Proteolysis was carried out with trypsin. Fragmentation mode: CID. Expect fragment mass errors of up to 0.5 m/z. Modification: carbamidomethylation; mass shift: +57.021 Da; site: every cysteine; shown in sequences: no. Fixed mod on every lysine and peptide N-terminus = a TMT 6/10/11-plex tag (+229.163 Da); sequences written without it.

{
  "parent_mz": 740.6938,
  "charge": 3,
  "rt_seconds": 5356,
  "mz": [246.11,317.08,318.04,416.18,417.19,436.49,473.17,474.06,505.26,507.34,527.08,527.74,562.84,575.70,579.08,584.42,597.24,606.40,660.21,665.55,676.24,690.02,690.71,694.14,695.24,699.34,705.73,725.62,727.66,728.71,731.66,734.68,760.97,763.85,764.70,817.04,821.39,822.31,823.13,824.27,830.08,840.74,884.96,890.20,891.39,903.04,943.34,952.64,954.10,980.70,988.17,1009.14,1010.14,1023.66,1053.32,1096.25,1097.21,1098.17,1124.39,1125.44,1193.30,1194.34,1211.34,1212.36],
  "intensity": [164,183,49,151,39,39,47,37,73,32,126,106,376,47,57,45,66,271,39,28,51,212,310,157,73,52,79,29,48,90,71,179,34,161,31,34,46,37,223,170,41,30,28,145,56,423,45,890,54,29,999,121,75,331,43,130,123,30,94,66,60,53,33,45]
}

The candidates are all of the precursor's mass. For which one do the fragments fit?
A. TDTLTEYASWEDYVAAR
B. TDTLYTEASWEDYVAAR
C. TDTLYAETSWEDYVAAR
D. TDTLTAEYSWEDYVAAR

TDTLTEYASWEDYVAAR, candidate A.

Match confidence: 0.99
Annotated peaks: 988.17: b15(2+), 952.64: b14(2+), 903.04: b13(2+), 562.84: b8(2+), 1023.66: b16(2+), 606.40: b9(2+), 823.13: y7, 690.02: b10-H2O(2+), 317.08: y3, 734.68: prec-H2O(3+), 246.11: y2, 763.85: b11(2+), 694.14: y6, 416.18: y4, 890.20: b6, 1096.25: y9, 527.08: b7(2+), 1009.14: y8, 1124.39: b8, 1010.14: y8 13C, 505.26: y8(2+), 695.24: y6 13C, 1125.44: b8 13C, 579.08: y5, 891.39: b6 13C, 699.34: b10(2+), 676.24: y6-H2O, 821.39: b12(2+), 1053.32: b7, 660.21: b4, 417.19: y4 13C, 1211.34: b9, 665.55: y11(2+)